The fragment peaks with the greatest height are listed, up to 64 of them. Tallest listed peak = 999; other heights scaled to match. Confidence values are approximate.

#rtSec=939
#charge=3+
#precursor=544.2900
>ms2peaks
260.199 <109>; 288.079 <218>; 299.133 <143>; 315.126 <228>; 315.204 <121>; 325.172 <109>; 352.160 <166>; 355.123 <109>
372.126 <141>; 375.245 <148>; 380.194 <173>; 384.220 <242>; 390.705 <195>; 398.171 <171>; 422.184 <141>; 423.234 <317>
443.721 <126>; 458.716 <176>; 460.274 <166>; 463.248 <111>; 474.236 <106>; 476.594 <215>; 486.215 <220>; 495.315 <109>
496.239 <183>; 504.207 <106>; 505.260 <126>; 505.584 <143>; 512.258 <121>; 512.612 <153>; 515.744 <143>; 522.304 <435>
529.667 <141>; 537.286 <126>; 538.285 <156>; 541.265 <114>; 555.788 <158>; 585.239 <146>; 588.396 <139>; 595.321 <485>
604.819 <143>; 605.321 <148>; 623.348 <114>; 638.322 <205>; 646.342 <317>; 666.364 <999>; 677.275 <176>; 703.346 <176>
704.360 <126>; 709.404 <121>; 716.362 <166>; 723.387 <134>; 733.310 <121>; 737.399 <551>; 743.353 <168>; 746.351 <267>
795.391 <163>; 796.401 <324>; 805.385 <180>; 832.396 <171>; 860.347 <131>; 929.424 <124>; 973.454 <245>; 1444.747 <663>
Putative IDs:
1. VSHVVTGGVEAYREK, probability 99%
Elemental formula: C71H115N21O23; Explained intensity: 36%; Bonds covered: 8 of 14; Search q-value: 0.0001; Taxon: Brucella abortus; Precursor neutral mass: 1629.848 Da; Order taken from the database: V1-S2, H3-V4, Y12-K15
Matched peaks: 325.17 y5-NH3++ | 423.23 b4 | 496.24 y9-NH3++ | 522.30 b5 | 538.29 p-H2O+++ | 595.32 y4 | 604.82 y11++ | 605.32 y11++ isotope | 623.35 b6 | 666.36 y5 | 709.40 a8 | 737.40 b8 | 795.39 y6 | 1444.75 y13

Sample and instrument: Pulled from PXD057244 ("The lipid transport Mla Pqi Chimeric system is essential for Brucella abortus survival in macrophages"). Species of origin: Brucella abortus. Sample conditions: material: cell lysate; extract: Strep-tag affinity pull-down of MpcA (MagStrep XT beads). Protein cleavage by trypsin. Acquisition instrument: timsTOF Pro.